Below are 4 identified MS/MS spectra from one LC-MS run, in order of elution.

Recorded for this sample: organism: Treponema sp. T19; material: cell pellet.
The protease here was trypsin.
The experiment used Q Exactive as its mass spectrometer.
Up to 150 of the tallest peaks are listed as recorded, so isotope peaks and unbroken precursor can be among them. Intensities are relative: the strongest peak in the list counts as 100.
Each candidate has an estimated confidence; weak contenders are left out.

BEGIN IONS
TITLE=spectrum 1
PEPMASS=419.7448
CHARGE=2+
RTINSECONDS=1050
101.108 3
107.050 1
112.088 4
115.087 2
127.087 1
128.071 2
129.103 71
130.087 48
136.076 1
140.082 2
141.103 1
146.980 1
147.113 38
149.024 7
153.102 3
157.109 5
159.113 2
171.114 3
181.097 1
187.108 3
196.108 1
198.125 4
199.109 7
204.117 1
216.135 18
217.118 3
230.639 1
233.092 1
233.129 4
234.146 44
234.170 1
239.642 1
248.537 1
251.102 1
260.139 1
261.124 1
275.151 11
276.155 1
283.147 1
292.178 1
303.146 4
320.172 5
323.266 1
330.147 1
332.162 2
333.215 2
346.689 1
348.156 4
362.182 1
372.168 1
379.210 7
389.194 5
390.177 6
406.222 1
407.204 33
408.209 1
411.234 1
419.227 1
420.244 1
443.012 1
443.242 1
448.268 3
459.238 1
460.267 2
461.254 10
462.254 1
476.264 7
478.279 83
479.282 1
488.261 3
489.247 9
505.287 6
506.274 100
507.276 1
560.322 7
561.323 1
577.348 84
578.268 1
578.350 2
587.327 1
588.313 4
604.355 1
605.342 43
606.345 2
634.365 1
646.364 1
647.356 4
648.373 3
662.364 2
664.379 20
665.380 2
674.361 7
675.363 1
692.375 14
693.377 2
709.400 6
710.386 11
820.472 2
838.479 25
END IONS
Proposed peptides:
- RYSVVSK | 0.99
Theoretical neutral mass: 837.4709 Da | Error: +5.0 ppm | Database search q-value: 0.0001 | Protein: Cytoplasmic filament protein A (HMPREF9195_01618, A0AA87TEN0) | Measured neutral mass: 837.475 Da
Matched peaks:
101.11	K immonium
112.09	R-NH3 immonium
129.10	y1-H2O
130.09	y1-NH3
136.08	Y immonium
147.11	y1
159.11	int(SV-CO)
187.11	int(SV)
216.14	y2-H2O
217.12	y2-NH3
233.09	int(YS-H2O)
234.15	y2
251.10	int(YS)
292.18	a2
303.15	b2-NH3
320.17	b2
333.22	y3
346.69	b6²⁺
379.21	a3
389.19	b3-H2O
390.18	b3-NH3
407.20	b3
408.21	b3 iso1
411.23	precursor-NH3²⁺
478.28	a4
479.28	a4 iso1
488.26	b4-H2O
489.25	b4-NH3
506.27	b4
507.28	b4 iso1
577.35	a5
578.35	a5 iso1
587.33	b5-H2O
588.31	b5-NH3
605.34	b5
606.35	b5 iso1
664.38	a6
665.38	a6 iso1
674.36	b6-H2O
675.36	b6-H2O iso1
692.38	b6
693.38	b6 iso1
838.48	precursor

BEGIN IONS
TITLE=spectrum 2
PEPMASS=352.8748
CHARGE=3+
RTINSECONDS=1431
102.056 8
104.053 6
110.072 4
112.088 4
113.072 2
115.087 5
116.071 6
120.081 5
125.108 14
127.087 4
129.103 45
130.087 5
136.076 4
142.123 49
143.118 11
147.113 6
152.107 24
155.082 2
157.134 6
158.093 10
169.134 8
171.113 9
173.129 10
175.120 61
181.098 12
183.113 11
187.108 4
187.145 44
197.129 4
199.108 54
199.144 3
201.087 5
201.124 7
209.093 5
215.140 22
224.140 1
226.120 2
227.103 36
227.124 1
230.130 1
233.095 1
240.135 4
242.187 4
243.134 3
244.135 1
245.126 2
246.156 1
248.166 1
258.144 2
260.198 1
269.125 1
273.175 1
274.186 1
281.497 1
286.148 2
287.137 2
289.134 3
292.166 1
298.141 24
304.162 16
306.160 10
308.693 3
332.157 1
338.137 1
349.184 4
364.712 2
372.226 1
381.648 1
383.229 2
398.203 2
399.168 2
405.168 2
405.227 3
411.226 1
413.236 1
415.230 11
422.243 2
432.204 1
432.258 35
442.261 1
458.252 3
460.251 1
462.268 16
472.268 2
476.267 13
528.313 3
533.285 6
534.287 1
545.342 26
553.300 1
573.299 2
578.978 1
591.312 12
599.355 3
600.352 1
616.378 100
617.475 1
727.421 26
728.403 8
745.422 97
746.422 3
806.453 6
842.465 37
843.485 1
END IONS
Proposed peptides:
- LTPEAIKER | 0.99
Theoretical neutral mass: 1055.5975 Da | Error: +4.8 ppm | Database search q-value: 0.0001 | Protein: Uncharacterized protein (HMPREF9195_00840, A0AA87NSV0) | Measured neutral mass: 1055.603 Da
Matched peaks:
102.06	E immonium
112.09	R-NH3 immonium
158.09	y1-NH3
171.11	int(TP-CO)
175.12	y1
181.10	int(TP-H2O)
187.15	a2
197.13	b2-H2O
199.11	int(TP)
201.09	int(EA)
209.09	int(PE-H2O)
215.14	b2
227.10	int(PE)
240.14	int(KE-H2O)
242.19	int(IK)
258.14	int(KE)
273.18	y4²⁺
281.50	y7³⁺
286.15	y2-H2O
287.14	y2-NH3
298.14	int(PEA)
304.16	y2
308.69	y5²⁺
411.23	int(PEAI)
415.23	y3-NH3
432.26	y3
472.27	y8²⁺
528.31	y4-NH3
545.34	y4
599.36	y5-NH3
616.38	y5
727.42	y6-H2O
728.40	y6-NH3
745.42	y6
746.42	y6 iso1
842.47	y7

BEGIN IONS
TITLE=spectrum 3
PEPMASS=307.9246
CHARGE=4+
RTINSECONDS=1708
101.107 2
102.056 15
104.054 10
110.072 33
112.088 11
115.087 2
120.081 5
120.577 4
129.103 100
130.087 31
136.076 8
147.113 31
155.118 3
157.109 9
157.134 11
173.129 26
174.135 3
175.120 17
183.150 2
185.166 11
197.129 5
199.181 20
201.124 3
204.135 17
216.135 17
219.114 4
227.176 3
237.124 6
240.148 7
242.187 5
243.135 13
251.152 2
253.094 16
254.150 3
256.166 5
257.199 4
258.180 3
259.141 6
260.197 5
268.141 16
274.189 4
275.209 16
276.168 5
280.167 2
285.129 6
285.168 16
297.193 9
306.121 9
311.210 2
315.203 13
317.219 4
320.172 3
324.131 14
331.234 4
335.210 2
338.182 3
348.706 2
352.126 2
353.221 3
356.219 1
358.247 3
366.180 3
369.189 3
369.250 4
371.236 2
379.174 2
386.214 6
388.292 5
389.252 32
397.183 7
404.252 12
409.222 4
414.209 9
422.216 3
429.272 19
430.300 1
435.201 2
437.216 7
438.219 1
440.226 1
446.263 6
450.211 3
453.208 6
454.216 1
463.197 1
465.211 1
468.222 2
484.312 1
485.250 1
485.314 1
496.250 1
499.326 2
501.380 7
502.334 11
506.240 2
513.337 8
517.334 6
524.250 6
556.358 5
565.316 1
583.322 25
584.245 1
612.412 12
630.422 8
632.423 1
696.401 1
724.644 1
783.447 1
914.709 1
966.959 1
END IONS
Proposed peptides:
- SKVMSLHDAIK | 0.99
Theoretical neutral mass: 1227.6645 Da | Error: +3.9 ppm | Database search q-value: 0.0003 | Measured neutral mass: 1227.669 Da
Matched peaks:
101.11	K immonium
104.05	M immonium
110.07	H immonium
129.10	y1-H2O
130.09	y1-NH3
147.11	y1
216.14	b2
242.19	y2-H2O
260.20	y2
297.19	b3-H2O
315.20	b3
320.17	int(SLH-H2O)
324.13	int(HDA)
331.23	y3
338.18	int(SLH)
348.71	y6²⁺
366.18	int(LHD)
437.22	int(LHDA)
438.22	int(LHDA) iso1
446.26	y4
453.21	int(SLHD)
454.22	int(SLHD) iso1
485.25	b9²⁺
565.32	y5-H2O
583.32	y5
696.40	y6

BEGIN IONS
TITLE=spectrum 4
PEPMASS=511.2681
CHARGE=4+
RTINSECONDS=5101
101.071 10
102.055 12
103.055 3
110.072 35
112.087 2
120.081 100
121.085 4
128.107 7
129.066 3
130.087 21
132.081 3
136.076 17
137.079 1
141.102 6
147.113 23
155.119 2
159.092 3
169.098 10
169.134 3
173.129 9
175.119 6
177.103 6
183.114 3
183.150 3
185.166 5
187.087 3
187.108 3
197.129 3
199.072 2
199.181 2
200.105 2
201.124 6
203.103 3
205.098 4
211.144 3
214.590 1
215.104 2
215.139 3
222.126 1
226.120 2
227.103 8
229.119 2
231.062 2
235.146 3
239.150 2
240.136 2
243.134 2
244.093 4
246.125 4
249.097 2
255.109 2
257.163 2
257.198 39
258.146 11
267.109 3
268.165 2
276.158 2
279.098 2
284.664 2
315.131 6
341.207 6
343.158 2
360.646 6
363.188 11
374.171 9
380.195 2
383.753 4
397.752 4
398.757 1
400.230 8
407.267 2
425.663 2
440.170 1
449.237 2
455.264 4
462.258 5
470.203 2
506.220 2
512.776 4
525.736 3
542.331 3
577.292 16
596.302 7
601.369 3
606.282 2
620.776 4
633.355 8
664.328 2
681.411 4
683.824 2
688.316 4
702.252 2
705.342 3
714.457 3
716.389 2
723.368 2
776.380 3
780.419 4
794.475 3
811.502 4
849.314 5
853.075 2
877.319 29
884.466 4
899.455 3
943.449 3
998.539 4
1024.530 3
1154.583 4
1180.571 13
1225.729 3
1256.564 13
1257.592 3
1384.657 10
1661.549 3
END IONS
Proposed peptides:
- RKDLPAIDDELAQDVSEK | 0.99
Theoretical neutral mass: 2041.0328 Da | Error: +5.1 ppm | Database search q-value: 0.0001 | Protein: Trigger factor (tig, A0AA87TGH7) | Measured neutral mass: 2041.043 Da
Matched peaks:
101.07	Q immonium
102.06	E immonium
112.09	R-NH3 immonium
130.09	y1-NH3
147.11	y1
257.16	b4²⁺
258.15	y2-H2O
276.16	y2
341.21	b6²⁺
363.19	y3
397.75	b7²⁺
400.23	b3
455.26	b8²⁺
462.26	y4
577.29	y5
681.41	b6
688.32	y6-NH3
705.34	y6
776.38	y7
794.48	b7
1024.53	b9